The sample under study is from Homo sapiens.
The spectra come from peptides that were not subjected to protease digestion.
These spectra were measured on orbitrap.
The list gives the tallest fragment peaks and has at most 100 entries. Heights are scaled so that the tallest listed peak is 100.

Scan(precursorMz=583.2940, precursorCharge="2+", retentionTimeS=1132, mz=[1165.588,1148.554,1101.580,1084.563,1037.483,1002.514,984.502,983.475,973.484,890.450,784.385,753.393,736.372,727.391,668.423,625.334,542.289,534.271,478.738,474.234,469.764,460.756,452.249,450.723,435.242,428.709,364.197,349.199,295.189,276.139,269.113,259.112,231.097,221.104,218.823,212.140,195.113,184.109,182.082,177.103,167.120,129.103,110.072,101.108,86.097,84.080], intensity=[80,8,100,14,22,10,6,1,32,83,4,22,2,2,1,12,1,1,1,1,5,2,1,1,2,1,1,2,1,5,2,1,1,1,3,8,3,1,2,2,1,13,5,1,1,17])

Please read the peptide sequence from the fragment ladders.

For precursor m/z 583.2940 and charge 2+: neutral mass 1164.573 Da.

The y ladder begins at 19.018 (water plus a proton) and is read from the C-terminus:
y1 182.082: +163.064 = Y
y2 269.113: +87.031 = S
y? 625.334: +356.221 = a gap (residues unknown)
y? 753.393: +128.059 = Q
y? 890.450: +137.057 = H
y? 1037.483: +147.033 = M(+15.99)
Going from the last y ion to the whole peptide (MH+): 128.10 = K

b series (read from the N-terminus; start 1.007, a proton):
b2 276.139: +275.132 = maybe F + Q, or K + M(+15.99); order not shown
b? 784.385: +508.246 = a gap (residues unknown)
b? 984.502: +200.117 = maybe L/I + S, or T + V; order not shown
Step from the last b ion to MH+ less water: 163.07 = Y

Across the two ladders, b 784.385 to the complement of y 625.334: 243.13 = maybe D + K, or R + S; order not shown
Across the two ladders, b 784.385 to the complement of y 269.113: 113.09 = L/I

So far the sequence reads KM(+15.99)HQ[243.13]LSY, with masses in place of the unread parts. Read L as L or I.

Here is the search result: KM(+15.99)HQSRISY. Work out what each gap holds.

SR weighs 243.133, for the gap of 243.13.
Total: 1164.571 Da calculated, 1164.573 Da from the precursor.

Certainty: very high, 99%
Fragment ions:
mz,ion
182.082,y(1)
269.113,y(2)
625.334,y(5)
753.393,y(6)
890.450,y(7)
1037.483,y(8)
276.139,b(2)
784.385,b(6)
984.502,b(8)
736.372,y(6)-17
973.484,y(8)-64
212.140,b(2)-64
259.112,b(2)-17
349.199,b(3)-64
101.108,a(1)
1165.588,parent
84.080,K-17 immonium
86.097,L/I immonium
110.072,H immonium